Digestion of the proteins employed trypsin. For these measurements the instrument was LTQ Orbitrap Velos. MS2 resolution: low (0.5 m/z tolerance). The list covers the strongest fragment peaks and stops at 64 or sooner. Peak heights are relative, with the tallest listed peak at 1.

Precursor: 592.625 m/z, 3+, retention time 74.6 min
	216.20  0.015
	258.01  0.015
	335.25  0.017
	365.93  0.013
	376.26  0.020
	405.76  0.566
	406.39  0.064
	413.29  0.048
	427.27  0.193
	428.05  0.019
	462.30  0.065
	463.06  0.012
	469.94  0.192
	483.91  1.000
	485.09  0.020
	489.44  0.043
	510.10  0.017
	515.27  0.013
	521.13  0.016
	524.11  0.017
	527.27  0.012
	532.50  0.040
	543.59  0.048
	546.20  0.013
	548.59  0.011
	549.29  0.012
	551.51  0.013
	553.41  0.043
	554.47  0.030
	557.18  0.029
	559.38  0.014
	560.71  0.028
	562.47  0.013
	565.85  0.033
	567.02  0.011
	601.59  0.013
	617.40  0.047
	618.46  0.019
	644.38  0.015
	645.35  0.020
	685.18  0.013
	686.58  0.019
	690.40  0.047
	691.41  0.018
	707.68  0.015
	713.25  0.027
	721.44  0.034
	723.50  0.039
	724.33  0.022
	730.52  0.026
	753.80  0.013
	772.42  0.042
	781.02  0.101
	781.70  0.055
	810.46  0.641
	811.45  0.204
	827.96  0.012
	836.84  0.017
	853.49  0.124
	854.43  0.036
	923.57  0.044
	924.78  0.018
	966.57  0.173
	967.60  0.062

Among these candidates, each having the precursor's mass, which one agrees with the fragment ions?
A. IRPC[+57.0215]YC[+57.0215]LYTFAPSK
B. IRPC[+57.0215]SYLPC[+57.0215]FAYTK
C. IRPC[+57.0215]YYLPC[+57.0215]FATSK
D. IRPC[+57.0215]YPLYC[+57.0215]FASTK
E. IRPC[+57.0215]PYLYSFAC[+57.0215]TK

It is C, IRPC[+57.0215]YYLPC[+57.0215]FATSK. Count of matched b and y ions: 6 for A, 2 for B, 18 for C, 10 for D and 5 for E.

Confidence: high
Peak annotations:
y7^2+	405.76
y4	406.39
b6^2+	427.27
y8^2+	462.30
b7^2+	483.91
b8^2+	532.50
y5	553.41
b5	690.40
b5 13C	691.41
b11^2+	721.44
y7	810.46
y7 13C	811.45
b6	853.49
b6 13C	854.43
y8	923.57
b7	966.57
b7 13C	967.60